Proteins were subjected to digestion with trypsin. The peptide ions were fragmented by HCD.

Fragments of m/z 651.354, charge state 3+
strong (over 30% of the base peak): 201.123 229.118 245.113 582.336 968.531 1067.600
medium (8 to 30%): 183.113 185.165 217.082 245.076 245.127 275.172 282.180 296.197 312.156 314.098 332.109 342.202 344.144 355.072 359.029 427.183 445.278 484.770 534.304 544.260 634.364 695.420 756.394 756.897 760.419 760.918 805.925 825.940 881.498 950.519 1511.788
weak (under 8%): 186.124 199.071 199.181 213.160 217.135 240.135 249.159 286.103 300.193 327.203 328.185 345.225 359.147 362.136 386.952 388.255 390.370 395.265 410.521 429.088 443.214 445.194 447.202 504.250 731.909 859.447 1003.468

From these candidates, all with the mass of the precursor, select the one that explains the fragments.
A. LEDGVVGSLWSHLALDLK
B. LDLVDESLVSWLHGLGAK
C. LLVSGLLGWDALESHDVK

Select B (LDLVDESLVSWLHGLGAK). A count of matched b and y ions gives 0 for A, 16 for B and 0 for C.

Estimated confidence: near certain, 99%
Fragment ions: 275.172 [y3] | 388.255 [y4] | 445.278 [y5] | 582.336 [y6] | 695.420 [y7] | 881.498 [y8] | 968.531 [y9] | 484.770 [y9++] | 1067.600 [y10] | 534.304 [y10++] | 634.364 [y12++] | 1511.788 [y14] | 756.394 [y14++] | 805.925 [y15++] | 229.118 [b2] | 342.202 [b3] | 950.519 [y9-H2O] | 201.123 [a2] | 185.165 [int. LV-CO] | 199.071 [int. ES-H2O] | 213.160 [int. LV] | 217.082 [int. ES] | 245.076 [int. DE] | 282.180 [int. SLV-H2O] | 300.193 [int. SLV] | 314.098 [int. DES-H2O] | 328.185 [int. DLV] | 332.109 [int. DES] | 344.144 [int. VDE] | 443.214 [int. DLVD] | 445.194 [int. DESL] | 756.897 [y14++ M+1]